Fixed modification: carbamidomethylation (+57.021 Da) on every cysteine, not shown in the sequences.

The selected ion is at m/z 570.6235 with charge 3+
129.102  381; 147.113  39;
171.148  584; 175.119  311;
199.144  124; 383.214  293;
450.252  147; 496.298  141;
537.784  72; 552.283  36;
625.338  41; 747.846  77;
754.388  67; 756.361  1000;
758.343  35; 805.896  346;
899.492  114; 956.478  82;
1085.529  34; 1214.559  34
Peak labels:
175.119: y1 +R
383.214: y3 +AH
496.298: y4 +I
625.338: y5 +E
754.388: y6 +E
756.361: y13^2+
805.896: y14^2+ +V
199.144: b2 +VV
956.478: b9
1085.529: b10 +E
1214.559: b11 +E
747.846: y13-17^2+
171.148: a2
Ranked matches:
1) VVNVRDASDEEIAHR - almost certain, 99%
Mods: none
Molecular formula: C70H116N24O26
Theoretical neutral mass: 1708.8493 Da
Backbone bonds with an ion: 7 of 14
Protein: Peptidyl-prolyl cis-trans isomerase (slyD, Q88PS2)
Species: Pseudomonas putida
Measured neutral mass: 1708.849 Da
Stretches of unproven order: N3-D9, A13-H14

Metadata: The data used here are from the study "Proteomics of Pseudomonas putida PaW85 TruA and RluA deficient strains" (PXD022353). The sample is from Pseudomonas putida KT2440. The enzyme used for digestion was trypsin. The spectra were recorded on LTQ Orbitrap XL.